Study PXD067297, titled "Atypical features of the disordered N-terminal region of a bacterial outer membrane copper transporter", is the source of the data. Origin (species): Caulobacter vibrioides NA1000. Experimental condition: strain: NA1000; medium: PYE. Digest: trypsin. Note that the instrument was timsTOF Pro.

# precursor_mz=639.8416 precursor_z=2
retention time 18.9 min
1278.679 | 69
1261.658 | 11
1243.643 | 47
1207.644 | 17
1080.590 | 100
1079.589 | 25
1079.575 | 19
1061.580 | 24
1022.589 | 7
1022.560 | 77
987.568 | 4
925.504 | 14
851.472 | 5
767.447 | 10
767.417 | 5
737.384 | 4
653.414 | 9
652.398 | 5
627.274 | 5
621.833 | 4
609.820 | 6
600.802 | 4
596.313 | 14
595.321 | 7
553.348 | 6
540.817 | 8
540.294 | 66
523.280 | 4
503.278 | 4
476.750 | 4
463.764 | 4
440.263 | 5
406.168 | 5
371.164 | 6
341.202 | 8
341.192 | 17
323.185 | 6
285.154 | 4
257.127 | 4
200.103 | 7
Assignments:
341.192 → y2
440.263 → y3
553.348 → y4
767.447 → y6
925.504 → y8
1022.560 → y9
1079.589 → y10
540.294 → y10^2+
1207.644 → y11
200.103 → b2
257.127 → b3
627.274 → b7
323.185 → y2-H2O
851.472 → y7-NH3
503.278 → y9-NH3^2+
1061.580 → y10-H2O
595.321 → y11-H2O^2+
1278.679 → prec
Peptide call: AQGPGTDVLVH[Carbamidomethyl]K
Assignment confidence: 0.65
Also possible: AQGPGTDVLVHK[Carbamidomethyl] (0.05)
Observed mass: 1277.669 Da